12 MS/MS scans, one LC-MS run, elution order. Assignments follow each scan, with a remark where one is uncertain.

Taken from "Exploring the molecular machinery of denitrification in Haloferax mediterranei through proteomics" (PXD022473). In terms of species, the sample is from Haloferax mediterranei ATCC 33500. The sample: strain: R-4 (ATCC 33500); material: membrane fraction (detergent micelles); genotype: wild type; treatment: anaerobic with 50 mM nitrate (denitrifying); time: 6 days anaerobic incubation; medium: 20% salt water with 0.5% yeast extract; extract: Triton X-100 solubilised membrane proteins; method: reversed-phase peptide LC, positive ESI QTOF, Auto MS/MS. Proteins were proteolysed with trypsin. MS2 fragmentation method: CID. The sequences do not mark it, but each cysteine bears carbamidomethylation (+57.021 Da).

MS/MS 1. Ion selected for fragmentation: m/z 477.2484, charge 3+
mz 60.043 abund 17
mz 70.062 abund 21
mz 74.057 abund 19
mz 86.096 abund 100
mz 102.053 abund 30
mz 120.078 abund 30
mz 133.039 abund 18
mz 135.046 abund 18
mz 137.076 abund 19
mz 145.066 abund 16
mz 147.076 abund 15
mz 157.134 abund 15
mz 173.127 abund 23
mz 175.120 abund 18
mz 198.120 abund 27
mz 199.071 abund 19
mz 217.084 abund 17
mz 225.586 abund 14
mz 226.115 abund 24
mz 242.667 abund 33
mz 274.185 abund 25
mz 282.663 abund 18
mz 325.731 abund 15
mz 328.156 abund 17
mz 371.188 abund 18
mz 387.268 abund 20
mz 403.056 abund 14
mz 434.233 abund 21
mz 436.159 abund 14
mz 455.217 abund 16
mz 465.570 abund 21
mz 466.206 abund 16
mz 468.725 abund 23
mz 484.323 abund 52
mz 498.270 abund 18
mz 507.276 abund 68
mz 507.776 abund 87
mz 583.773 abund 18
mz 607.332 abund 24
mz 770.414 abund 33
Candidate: ESSLN[+0.9840]KGDNPIVR
Posterior probability: 0.95
Error: +1.7 ppm
Share of listed intensity explained: 46%
Taxon: Haloferax mediterranei
Peak identities: 86.096: immonium L/I; 102.053: a1+; 175.120: y1+; 199.071: b2-H2O+; 217.084: b2+; 242.667: y4++; 274.185: y2+; 387.268: y3+; 434.233: y12+++; 484.323: y4+; 498.270: y9-H2O++; 507.276: y9++; 607.332: y11++; 770.414: y7+

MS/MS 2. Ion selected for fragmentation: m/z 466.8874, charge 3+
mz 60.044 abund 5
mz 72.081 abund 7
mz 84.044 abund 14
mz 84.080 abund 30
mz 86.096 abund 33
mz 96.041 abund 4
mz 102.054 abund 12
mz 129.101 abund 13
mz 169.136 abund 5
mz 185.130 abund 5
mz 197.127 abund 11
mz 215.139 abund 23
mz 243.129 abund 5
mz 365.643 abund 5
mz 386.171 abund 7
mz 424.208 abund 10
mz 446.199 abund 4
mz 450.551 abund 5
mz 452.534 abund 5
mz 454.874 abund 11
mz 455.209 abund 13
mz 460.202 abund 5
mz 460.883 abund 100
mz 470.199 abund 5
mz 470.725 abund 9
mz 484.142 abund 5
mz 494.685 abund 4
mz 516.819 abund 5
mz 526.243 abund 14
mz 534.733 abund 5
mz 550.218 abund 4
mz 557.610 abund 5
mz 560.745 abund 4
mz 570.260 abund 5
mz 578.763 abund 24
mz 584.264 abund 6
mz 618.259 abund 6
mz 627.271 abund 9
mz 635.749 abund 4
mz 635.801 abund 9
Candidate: unknown

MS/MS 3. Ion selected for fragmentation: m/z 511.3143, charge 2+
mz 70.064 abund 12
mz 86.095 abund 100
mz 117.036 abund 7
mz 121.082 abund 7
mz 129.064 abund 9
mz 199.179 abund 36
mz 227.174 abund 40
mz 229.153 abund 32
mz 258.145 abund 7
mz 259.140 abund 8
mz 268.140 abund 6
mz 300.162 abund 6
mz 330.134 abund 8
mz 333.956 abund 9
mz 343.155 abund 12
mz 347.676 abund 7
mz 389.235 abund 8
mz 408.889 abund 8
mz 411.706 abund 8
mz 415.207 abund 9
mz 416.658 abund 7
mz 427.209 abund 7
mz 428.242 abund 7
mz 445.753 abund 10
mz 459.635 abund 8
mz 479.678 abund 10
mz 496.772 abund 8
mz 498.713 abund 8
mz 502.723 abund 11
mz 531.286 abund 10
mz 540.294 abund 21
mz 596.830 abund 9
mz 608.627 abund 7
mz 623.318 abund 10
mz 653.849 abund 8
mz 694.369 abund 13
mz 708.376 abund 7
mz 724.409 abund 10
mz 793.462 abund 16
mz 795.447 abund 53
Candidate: ILAGRPNAPL
Posterior probability: 0.35
Peak identities: 70.064: immonium P; 86.095: immonium L/I; 129.064: int AG; 199.179: a2+; 227.174: b2+; 229.153: y2+; 724.409: y7+; 793.462: b8+; 795.447: y8+

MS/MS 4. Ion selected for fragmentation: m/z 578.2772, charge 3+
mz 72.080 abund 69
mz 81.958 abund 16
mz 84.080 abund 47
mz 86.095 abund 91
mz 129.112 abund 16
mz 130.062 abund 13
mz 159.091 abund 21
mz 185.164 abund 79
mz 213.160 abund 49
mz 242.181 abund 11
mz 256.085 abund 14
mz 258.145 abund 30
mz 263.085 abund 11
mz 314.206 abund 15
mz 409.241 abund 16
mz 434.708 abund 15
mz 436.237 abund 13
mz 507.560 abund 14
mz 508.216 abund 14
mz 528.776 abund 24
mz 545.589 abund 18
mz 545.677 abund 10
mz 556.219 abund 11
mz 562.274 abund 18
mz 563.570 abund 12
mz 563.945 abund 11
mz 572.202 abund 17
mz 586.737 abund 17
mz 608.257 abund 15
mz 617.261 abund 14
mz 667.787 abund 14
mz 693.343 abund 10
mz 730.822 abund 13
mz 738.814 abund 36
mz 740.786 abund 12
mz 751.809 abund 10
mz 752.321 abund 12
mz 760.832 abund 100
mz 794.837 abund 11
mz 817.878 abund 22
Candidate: unidentified

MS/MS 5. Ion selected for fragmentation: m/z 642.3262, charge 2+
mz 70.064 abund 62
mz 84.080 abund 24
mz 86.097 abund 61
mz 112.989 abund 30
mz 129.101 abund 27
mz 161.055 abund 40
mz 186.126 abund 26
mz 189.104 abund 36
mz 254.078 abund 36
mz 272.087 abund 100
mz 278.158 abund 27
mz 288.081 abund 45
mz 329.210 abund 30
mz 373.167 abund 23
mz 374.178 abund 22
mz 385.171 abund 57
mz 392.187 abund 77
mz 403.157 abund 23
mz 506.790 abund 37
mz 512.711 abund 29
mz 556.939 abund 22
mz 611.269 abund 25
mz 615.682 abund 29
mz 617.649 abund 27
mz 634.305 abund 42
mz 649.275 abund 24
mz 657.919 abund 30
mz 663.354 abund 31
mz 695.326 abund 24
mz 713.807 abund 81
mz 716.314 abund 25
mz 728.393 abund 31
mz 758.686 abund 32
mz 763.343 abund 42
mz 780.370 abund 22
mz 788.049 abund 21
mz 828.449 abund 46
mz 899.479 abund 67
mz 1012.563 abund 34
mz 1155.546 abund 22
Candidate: [+27.9949]-DQLASVHINMK
Posterior probability: 0.35
Peak identities: 84.080: immonium K-NH3; 86.097: immonium L/I; 129.101: y1-H2O+; 254.078: b2-H2O+; 272.087: b2+; 278.158: y2+; 385.171: b3+; 506.790: y9++; 828.449: y7+; 899.479: y8+; 1012.563: y9+

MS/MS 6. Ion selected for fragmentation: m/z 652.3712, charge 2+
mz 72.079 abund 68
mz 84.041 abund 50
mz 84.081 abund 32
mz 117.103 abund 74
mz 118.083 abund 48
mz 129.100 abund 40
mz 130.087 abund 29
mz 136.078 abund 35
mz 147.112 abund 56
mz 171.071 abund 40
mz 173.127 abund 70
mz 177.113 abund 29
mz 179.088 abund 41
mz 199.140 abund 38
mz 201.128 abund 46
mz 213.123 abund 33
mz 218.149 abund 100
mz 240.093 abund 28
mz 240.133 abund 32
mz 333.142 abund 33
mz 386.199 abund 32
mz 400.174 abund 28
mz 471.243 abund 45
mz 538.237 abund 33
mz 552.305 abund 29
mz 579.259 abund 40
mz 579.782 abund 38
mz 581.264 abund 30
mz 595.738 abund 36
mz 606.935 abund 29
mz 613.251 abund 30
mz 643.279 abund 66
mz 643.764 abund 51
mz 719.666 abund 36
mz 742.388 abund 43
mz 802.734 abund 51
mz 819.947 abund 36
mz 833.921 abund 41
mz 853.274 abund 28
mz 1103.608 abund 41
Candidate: TVGTGILPPEVAK + a sodium ion in place of a proton (+21.982 Da) (site open)
Posterior probability: 0.40
Peak identities: 72.079: immonium V; 84.081: immonium K-NH3; 130.087: y1-NH3+; 147.112: y1+; 173.127: a2+; 218.149: y2+; 240.133: b3-H2O+; 552.305: y11++; 1103.608: y11+

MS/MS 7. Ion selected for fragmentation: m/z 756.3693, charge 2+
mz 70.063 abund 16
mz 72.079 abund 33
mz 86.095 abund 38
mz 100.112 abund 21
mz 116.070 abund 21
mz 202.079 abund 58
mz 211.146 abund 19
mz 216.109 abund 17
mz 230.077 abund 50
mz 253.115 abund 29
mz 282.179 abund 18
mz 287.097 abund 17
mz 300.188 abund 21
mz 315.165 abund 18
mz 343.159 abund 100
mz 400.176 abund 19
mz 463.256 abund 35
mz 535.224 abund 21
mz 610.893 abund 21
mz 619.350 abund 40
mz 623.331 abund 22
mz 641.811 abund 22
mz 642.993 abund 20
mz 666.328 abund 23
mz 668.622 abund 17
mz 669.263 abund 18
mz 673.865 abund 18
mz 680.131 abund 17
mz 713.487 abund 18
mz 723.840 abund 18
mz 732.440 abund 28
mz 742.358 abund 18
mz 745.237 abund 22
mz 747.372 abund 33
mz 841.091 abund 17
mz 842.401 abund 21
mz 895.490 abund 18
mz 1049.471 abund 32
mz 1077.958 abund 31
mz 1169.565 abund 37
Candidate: NDLGGCYIRPIAY
Posterior probability: 0.99
Error: +0.1 ppm
Share of listed intensity explained: 54%
Taxon: Haloferax mediterranei
Peak identities: 70.063: immonium P; 86.095: immonium L/I; 202.079: a2+; 230.077: b2+; 253.115: y2+; 282.179: int PIA; 315.165: a3+; 343.159: b3+; 400.176: b4+; 463.256: y4+; 619.350: y5+; 732.440: y6+; 747.372: parent-H2O++; 895.490: y7+; 1049.471: b9+; 1169.565: y10+

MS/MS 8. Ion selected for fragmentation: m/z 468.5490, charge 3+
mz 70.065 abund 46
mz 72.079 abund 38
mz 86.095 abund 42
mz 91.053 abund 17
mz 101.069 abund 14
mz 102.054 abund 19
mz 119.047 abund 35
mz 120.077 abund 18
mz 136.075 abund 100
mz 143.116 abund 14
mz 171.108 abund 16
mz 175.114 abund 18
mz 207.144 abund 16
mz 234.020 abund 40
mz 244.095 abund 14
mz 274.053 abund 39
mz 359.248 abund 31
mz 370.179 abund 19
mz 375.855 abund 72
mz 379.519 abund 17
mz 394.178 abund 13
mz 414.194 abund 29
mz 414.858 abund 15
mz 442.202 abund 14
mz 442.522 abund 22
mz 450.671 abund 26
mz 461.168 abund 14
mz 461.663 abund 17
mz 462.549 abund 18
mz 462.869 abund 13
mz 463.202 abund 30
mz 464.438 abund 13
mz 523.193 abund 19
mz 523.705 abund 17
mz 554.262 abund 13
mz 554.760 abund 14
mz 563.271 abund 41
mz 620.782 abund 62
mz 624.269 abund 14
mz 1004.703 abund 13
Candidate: unassigned

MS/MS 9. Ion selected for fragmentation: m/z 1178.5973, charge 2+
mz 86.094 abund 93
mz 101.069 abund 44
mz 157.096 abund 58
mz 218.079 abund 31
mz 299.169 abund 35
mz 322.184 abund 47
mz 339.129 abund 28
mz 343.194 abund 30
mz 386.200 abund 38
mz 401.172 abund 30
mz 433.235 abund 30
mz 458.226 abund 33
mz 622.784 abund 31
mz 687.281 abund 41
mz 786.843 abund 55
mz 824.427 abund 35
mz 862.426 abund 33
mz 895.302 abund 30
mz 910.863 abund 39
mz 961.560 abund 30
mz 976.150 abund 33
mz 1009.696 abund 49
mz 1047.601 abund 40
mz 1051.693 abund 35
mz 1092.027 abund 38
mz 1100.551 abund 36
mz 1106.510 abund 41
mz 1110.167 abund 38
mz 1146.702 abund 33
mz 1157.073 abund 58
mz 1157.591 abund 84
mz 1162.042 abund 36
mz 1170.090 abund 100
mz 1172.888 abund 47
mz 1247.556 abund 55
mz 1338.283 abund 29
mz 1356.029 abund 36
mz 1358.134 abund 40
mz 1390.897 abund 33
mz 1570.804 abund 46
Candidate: [+43.0058]-IQTDADVHGDTISVNLQALFR
Posterior probability: 0.30
Peak identities: 86.094: immonium L/I; 101.069: immonium Q; 157.096: b1+; 322.184: y2+; 386.200: b3+; 687.281: b6+; 1047.601: y9+; 1092.027: y20-NH3++; 1100.551: y20++; 1170.090: parent-NH3++; 1570.804: y14+

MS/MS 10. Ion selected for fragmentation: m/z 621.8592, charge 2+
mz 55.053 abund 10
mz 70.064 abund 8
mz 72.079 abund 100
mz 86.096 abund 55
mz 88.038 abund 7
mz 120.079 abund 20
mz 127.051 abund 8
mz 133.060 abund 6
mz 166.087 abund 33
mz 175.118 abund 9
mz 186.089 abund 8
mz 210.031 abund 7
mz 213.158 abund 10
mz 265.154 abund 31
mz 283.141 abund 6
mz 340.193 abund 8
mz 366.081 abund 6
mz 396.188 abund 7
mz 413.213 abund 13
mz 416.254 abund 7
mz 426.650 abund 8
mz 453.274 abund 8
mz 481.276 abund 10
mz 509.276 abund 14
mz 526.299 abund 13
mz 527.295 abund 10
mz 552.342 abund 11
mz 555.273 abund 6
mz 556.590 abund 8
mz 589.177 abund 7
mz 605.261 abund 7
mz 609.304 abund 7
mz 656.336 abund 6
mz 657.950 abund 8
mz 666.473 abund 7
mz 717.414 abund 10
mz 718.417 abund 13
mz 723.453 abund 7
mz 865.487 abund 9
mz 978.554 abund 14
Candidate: LGGNALPELIVF
Posterior probability: 0.85
Error: +1.5 ppm
Share of listed intensity explained: 62%
Taxon: Haloferax mediterranei
Peak identities: 70.064: immonium P; 72.079: immonium V; 86.096: immonium L/I; 120.079: immonium F; 166.087: y1+; 213.158: int IV; 265.154: y2+; 396.188: b5-NH3+; 413.213: b5+; 509.276: b6-NH3+; 526.299: b6+; 717.414: y6+; 865.487: b9+; 978.554: b10+

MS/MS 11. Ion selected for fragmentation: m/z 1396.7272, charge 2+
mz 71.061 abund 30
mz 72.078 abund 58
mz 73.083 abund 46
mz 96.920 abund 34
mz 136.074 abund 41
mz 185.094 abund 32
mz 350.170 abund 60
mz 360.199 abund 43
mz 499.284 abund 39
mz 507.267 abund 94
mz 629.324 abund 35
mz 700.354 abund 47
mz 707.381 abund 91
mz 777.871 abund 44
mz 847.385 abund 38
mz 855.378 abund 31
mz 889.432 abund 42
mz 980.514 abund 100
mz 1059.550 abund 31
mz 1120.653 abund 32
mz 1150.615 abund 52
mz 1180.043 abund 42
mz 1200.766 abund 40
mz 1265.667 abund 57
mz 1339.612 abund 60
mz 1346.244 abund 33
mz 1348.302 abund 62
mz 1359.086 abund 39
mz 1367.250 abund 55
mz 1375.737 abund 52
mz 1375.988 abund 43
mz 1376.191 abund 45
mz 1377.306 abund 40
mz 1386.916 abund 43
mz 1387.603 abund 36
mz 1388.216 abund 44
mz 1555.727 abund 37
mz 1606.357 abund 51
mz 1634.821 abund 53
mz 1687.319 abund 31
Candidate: VLDK[+43.0058]FDQGIVDGVVNGISSVSLFAGGR
Posterior probability: 0.35
Peak identities: 72.078: immonium V; 360.199: y4+; 499.284: b4+; 507.267: y5+; 629.324: b5-NH3+; 707.381: y7+; 889.432: b7+; 980.514: y10+; 1059.550: b9+; 1150.615: y12+; 1388.216: parent-NH3++; 1634.821: y17+

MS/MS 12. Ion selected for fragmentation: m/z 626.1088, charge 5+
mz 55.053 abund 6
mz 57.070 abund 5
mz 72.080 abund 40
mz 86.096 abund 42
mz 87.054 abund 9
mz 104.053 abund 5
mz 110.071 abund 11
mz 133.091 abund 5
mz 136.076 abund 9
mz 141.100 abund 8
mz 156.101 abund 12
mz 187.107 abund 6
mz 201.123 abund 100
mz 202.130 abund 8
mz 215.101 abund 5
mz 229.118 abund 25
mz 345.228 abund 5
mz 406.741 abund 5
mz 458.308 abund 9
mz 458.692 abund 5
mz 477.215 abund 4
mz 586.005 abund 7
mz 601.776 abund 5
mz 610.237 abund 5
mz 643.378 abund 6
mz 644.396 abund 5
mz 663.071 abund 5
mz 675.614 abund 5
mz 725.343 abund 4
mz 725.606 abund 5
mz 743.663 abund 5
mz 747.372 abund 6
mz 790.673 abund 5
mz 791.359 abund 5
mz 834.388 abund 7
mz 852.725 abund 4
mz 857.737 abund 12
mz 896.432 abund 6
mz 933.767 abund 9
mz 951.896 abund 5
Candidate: DIVDIAEMVHDAGGLLYYDGANLNALLGR, carrying a potassium ion in place of a proton (+37.956 Da) at an undetermined site
Posterior probability: 0.40
Peak identities: 72.080: immonium V; 86.096: immonium L/I; 87.054: immonium N; 104.053: immonium M; 110.071: immonium H; 136.076: immonium Y; 187.107: int VD-CO; 201.123: a2+; 215.101: int VD; 229.118: b2+; 345.228: y3+; 458.308: y4+; 643.378: y6+; 747.372: y21+++; 857.737: y24+++; 933.767: y26+++